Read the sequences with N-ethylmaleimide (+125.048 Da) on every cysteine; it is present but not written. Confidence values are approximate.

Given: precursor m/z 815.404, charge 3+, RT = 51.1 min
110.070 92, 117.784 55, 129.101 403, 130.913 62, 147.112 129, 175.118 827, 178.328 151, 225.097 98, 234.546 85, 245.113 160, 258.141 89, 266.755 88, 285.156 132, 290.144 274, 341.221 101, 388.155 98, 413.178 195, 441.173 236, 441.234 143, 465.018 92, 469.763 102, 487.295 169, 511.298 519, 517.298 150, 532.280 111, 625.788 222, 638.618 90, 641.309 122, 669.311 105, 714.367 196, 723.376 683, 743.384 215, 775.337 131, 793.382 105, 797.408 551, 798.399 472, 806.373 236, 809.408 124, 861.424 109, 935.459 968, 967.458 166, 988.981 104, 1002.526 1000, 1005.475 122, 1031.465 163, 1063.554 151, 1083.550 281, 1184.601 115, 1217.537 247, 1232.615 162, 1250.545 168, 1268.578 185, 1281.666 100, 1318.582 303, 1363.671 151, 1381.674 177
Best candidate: SESHPSGDLASLSIKPDPDAPAPR 0.90
Modified residues: none | Matched intensity: 50% | Bond coverage: 9 of 23 | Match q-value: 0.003 | Residues the ladder does not order: S1-E2, P5-S13, P16-D17, P18-D19, A20-P23
Interpreted peaks: 110.070: immonium H, 175.118: y1, 225.097: SH internal, 413.178: a4, 441.173: b4, 511.298: y5, 532.280: y10++, 625.788: b13-H2O++, 714.367: y21+++, 723.376: y7, 743.384: y22+++, 809.408: p-H2O+++, 861.424: b17++, 935.459: y9, 967.458: b19++, 1002.526: y20++, 1063.554: y10, 1268.578: b13, 1381.674: b14

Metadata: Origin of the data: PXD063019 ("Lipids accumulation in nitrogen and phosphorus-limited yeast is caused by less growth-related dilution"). Organisms in this study: Yarrowia lipolytica and Rhodotorula toruloides. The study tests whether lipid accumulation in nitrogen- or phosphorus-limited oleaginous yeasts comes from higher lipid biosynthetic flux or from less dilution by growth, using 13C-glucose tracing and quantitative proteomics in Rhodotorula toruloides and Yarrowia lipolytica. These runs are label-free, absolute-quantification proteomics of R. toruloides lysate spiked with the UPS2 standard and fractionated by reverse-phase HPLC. Proteins were digested with trypsin. Fragmentation by HCD.